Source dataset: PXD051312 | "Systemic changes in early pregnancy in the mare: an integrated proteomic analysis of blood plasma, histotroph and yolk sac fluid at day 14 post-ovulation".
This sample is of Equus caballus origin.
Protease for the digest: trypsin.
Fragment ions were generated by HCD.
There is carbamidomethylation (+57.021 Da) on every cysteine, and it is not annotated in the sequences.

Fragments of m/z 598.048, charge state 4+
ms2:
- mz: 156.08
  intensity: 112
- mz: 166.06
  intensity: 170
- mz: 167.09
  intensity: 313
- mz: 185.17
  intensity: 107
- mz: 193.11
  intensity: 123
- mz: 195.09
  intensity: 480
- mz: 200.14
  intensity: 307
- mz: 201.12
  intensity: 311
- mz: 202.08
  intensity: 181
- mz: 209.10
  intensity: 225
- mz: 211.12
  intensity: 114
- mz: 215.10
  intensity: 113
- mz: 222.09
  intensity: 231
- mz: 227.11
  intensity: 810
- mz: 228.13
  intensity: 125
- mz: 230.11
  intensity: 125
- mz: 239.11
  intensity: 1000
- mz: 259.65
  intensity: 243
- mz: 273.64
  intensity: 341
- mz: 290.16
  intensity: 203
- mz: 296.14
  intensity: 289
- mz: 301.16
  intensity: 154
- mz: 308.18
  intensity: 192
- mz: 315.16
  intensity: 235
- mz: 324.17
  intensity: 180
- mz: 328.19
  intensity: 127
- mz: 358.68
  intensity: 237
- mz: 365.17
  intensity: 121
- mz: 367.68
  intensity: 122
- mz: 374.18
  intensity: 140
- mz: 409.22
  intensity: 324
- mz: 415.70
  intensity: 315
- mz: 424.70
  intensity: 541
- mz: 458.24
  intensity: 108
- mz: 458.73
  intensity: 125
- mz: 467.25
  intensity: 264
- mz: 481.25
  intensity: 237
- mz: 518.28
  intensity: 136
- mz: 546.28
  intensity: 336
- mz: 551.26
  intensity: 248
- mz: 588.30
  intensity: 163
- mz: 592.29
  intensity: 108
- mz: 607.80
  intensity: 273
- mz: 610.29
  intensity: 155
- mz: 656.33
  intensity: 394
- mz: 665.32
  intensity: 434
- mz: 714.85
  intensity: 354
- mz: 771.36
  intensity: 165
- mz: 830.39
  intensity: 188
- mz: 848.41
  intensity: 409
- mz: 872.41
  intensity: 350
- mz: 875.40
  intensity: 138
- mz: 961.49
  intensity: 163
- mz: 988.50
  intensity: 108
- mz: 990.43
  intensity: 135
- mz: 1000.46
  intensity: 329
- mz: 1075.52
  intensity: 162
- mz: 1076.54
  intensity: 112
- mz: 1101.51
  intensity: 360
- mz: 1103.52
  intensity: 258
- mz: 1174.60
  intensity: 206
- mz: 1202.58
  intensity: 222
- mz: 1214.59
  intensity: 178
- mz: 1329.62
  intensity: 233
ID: THGIHTSNIVDLTQTDRCLHA (confident, 99%)
Mods: only the fixed ones; Formula: C99H161N33O34S; Explained intensity: 73%; Bonds covered: 16 of 20; From protein: Uterocalin (Q28388); Species: Equus caballus; Measured neutral mass: 2388.163 Da; Peptide ends: one end was not made by the enzyme; Order taken from the database: T1-H2, R17-L19, H20-A21
Fragment annotation:
227.11  y2 +HA
656.33  y5 +RCL
771.36  y6 +D
872.41  y7 +T
1000.46  y8 +Q
1101.51  y9 +T
551.26  y9 2+
1214.59  y10 +L
607.80  y10 2+
1329.62  y11 +D
665.32  y11 2+
714.85  y12 2+ +V
239.11  b2 +TH
296.14  b3 +G
409.22  b4 +I
546.28  b5 +H
273.64  b5 2+
324.17  b6 2+ +T
367.68  b7 2+ +S
848.41  b8 +N
424.70  b8 2+
961.49  b9 +I
481.25  b9 2+
588.30  b11 2+ +VD
209.10  y2-H2O
315.16  b6-H2O 2+
358.68  b7-H2O 2+
830.39  b8-H2O
415.70  b8-H2O 2+
211.12  a2
518.28  a5
167.09  HG-CO internal
195.09  HG internal
200.14  NI-CO internal
202.08  SN internal
215.10  VD internal
228.13  NI internal
230.11  TQ internal
328.19  IVD internal